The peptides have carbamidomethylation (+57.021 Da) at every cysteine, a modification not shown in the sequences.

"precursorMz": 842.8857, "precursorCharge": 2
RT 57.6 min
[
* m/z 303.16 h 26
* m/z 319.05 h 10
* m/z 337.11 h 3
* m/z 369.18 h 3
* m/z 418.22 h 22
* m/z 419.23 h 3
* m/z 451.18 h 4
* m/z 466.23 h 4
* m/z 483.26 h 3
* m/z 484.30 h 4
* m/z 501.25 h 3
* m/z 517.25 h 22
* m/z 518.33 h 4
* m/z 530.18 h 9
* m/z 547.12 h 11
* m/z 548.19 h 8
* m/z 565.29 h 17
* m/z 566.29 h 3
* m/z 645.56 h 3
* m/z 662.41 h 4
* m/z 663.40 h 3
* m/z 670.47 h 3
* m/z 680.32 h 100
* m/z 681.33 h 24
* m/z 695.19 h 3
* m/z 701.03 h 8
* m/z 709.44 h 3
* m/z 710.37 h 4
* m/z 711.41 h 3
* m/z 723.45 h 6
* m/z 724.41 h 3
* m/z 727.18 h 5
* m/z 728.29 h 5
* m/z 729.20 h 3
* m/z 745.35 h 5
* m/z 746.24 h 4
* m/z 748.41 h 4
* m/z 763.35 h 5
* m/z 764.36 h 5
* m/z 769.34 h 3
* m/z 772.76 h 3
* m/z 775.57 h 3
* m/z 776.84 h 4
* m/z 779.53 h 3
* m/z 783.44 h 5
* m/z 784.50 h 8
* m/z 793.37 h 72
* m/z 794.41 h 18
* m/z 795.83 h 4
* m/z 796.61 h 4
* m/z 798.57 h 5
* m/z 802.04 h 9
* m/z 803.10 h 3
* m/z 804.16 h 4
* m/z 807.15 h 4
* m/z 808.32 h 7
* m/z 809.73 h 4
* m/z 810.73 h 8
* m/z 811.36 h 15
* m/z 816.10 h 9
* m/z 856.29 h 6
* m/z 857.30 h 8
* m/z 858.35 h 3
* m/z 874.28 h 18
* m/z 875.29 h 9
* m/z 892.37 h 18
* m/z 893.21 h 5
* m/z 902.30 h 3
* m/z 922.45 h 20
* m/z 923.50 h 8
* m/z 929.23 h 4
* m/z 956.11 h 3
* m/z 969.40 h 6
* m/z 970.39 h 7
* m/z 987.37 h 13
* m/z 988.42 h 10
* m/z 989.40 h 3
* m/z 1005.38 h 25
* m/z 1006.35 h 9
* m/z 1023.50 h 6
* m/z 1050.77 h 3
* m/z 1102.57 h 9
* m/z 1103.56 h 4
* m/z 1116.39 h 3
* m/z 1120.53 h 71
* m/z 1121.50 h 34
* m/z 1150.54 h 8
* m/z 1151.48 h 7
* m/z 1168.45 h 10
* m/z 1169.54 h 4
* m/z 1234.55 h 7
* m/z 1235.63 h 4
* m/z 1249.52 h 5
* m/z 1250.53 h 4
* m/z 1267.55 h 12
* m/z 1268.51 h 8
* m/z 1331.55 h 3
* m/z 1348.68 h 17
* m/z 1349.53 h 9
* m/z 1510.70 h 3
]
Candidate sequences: {"(ac)-FM(ox)NNPTEIYVDQR": 0.75}
Fragment assignments: [(303.16, "y2"), (319.05, "b2-H2O"), (337.11, "b2"), (418.22, "y3"), (419.23, "y3 13C"), (451.18, "b3"), (517.25, "y4"), (518.33, "y4 13C"), (547.12, "b4-H2O"), (565.29, "b4"), (566.29, "b4 13C"), (680.32, "y5"), (681.33, "y5 13C"), (745.35, "b6-H2O"), (763.35, "b6"), (793.37, "y6"), (794.41, "y6 13C"), (874.28, "b7-H2O"), (892.37, "b7"), (893.21, "b7 13C"), (922.45, "y7"), (923.50, "y7 13C"), (987.37, "b8-H2O"), (1005.38, "b8"), (1006.35, "b8 13C"), (1023.50, "y8"), (1102.57, "y9-H2O"), (1120.53, "y9"), (1121.50, "y9 13C"), (1150.54, "b9-H2O"), (1168.45, "b9"), (1169.54, "b9 13C"), (1234.55, "y10"), (1235.63, "y10 13C"), (1249.52, "b10-H2O"), (1267.55, "b10"), (1268.51, "b10 13C"), (1348.68, "y11"), (1349.53, "y11 13C"), (1510.70, "b12")]

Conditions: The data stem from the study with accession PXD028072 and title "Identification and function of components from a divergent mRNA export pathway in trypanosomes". Biological source: Trypanosoma cruzi Dm28c. The sample: strain: Dm28c; treatment: pull-down bait TcSub2. Digested with trypsin. Instrument = LTQ Orbitrap XL ETD. The fragment scans are low resolution (about ±0.5 m/z).